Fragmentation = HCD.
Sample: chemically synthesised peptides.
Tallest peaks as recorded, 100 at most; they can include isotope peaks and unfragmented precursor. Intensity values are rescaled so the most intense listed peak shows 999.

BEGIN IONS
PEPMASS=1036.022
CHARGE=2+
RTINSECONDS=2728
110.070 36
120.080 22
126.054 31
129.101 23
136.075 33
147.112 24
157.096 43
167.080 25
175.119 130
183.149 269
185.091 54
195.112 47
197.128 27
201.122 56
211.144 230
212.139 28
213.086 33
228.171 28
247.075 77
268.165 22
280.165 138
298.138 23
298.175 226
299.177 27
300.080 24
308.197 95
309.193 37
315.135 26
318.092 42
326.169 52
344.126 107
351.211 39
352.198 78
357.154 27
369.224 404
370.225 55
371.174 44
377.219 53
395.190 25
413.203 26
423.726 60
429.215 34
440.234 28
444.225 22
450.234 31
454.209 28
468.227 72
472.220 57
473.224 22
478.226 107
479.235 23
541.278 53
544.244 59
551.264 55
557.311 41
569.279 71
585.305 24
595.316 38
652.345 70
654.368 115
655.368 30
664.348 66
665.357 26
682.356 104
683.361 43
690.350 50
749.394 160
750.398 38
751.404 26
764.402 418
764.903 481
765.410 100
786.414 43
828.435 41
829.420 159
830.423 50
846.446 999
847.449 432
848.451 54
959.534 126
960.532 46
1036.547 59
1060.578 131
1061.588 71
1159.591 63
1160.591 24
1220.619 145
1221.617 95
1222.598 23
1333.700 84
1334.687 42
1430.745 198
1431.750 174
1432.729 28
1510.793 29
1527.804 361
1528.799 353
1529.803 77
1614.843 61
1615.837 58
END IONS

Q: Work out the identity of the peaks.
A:
SP-CO internal 157.096
SP-H2O internal 167.080
y1 175.119
PL-CO internal 183.149
SP internal 185.091
PP internal 195.112
LS internal 201.122
PL internal 211.144
DP internal 213.086
b2 247.075
PLS-H2O internal 280.165
PLS internal 298.175
PLS internal isotope 299.177
PPL internal 308.197
DPL internal 326.169
b3 344.126
y3-H2O 351.211
y3-NH3 352.198
y3 369.224
y3 isotope 370.225
PLC[Carbamidomethyl] internal 371.174
DPLS internal 413.203
PPLC[Carbamidomethyl] internal 468.227
PLC[Carbamidomethyl]T internal 472.220
PLC[Carbamidomethyl]T internal isotope 473.224
b5 544.244
PPLC[Carbamidomethyl]T internal 569.279
PLC[Carbamidomethyl]TL internal 585.305
y5 595.316
y6 652.345
PPLC[Carbamidomethyl]TL internal 682.356
PPLC[Carbamidomethyl]TL internal isotope 683.361
y7 749.394
y7 isotope 750.398
y7 2nd isotope 751.404
y14++ 764.402
y14++ isotope 764.903
y14++ 2nd isotope 765.410
y8-H2O 828.435
y8-NH3 829.420
y8-NH3 isotope 830.423
y8 846.446
y8 isotope 847.449
y8 2nd isotope 848.451
y9 959.534
y9 isotope 960.532
y10 1060.578
y10 isotope 1061.588
y11 1220.619
y11 isotope 1221.617
y12 1333.700
y13 1430.745
y13 isotope 1431.750
y14 1527.804
y14 isotope 1528.799
y14 2nd isotope 1529.803
y15 1614.843
y15 isotope 1615.837

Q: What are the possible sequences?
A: MDPLSPPLC[Carbamidomethyl]TLPPGPEPPR
Reliability: 99%

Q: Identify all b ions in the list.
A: b2, b3 and b5.

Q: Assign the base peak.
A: m/z 846.446 is assigned as y8, that is, the last 8 residues (PPGPEPPR), charge 1+.

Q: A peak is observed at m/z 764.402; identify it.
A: The signal at m/z 764.402 is annotated y14++: the last 14 residues (PPLCTLPPGPEPPR), charge 2+.

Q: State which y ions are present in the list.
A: y1, y3, y5, y6, y7, y8, y9, y10, y11, y12, y13, y14 and y15.